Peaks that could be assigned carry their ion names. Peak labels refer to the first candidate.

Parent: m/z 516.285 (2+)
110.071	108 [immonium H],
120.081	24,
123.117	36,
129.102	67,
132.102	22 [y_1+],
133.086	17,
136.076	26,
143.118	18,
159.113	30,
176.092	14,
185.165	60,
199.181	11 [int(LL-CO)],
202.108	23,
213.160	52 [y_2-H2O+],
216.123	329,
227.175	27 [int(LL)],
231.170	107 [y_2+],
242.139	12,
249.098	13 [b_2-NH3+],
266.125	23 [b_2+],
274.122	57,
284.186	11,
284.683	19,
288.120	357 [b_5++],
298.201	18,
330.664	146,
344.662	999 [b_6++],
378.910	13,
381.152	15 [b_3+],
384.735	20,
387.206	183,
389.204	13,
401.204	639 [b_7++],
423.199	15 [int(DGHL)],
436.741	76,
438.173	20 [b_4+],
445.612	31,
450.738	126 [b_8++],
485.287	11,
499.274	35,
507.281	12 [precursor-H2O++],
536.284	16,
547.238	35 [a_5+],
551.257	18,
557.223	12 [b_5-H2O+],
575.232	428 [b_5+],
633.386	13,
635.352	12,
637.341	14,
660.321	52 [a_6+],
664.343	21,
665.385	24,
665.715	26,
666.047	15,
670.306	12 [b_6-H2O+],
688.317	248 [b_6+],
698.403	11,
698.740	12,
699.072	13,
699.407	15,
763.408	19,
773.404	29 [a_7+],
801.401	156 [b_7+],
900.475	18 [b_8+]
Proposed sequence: HQDGHLLVL (confidence 99%)
PTMs: none
Elemental formula: C46H74N14O13
Share of listed intensity explained: 70%
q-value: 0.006
Source protein: Kelch domain-containing protein 8B (KLHDC8B, Q8IXV7)
Residues: 28-36
Species: Homo sapiens
Precursor neutral mass: 1030.555 Da

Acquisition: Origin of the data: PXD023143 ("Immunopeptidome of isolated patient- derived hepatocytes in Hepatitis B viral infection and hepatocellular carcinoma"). The sample was taken from Homo sapiens. Conditions of this sample: extract: HLA-I bound peptides (immunoprecipitation). Peptides analyzed as is, no protease digest. How were the spectra acquired? On Orbitrap Fusion Lumos, using HCD.